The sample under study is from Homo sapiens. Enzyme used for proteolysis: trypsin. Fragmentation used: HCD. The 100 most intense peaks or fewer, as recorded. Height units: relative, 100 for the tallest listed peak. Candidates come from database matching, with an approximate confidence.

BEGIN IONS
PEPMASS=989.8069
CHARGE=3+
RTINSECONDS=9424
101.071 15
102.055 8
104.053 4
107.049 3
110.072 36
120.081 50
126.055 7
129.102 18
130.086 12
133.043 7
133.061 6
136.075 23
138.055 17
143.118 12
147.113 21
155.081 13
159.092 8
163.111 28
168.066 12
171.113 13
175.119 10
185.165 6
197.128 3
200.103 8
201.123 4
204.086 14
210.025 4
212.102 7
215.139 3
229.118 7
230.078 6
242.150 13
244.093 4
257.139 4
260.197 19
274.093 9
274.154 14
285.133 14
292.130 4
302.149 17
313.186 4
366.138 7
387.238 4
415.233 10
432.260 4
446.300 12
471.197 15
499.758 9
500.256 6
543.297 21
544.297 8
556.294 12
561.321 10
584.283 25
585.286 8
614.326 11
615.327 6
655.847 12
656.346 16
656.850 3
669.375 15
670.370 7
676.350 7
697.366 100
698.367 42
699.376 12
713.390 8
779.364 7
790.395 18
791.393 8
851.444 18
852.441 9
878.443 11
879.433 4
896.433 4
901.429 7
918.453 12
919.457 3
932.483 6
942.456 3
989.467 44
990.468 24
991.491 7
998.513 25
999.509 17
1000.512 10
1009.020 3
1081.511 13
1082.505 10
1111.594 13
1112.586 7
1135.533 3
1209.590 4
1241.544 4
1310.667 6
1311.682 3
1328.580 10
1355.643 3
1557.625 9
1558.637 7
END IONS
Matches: {"HFADLLPGFLQAVNDSC[+57.0215]YQNDDSVLK selected as M+1": 0.90}
PTMs: carbamidomethylation on C17
Cleavages seen: 18 of 25
Neutral mass: 2966.399 Da (M+1 peak)
Peak identities: b(6) at 697.366, imm. F at 120.081, precursor+++ at 989.467, b(6) isotope at 698.367, imm. H at 110.072, b(5) at 584.283, b(9) at 998.513, imm. Y at 136.075, y(1) at 147.113, y(2) at 260.197, y(7) at 790.395, b(8) at 851.444, y(1)-H2O at 129.102, b(9) isotope at 999.509, int PGF at 302.149, b(12)++ isotope at 656.346, imm. Q at 101.071, a(6) at 669.375, b(4) at 471.197, b(2) at 285.133, b(10) at 1111.594, y(9) at 1081.511, int LQ at 242.150, int AV at 171.113, int PG at 155.081, y(8) at 918.453, y(1)-NH3 at 130.086, y(4) at 446.300, b(12)++ at 655.847, b(6) 2nd isotope at 699.376, b(10)++ at 556.294, int AV-CO at 143.118, int PGFLQA at 614.326, b(9) 2nd isotope at 1000.512, y(11) at 1328.580, y(5) at 561.321, y(9) isotope at 1082.505, int LPGF at 415.233, b(8) isotope at 852.441, b(9)++ at 499.758, y(7) isotope at 791.393, int QA at 200.103, b(5) isotope at 585.286, y(8)-NH3 at 901.429, y(6) at 676.350, imm. C(cam) at 133.043, int DL at 229.118, b(9)++ isotope at 500.256, int PGFLQA isotope at 615.327, int ND at 230.078, int LQA at 313.186, int YQ at 292.130, a(2) at 257.139, y(10) at 1241.544, int DL-CO at 201.123, y(4)-NH3++ at 215.139, b(12)++ 2nd isotope at 656.850, y(8) isotope at 919.457, y(20)++ at 1135.533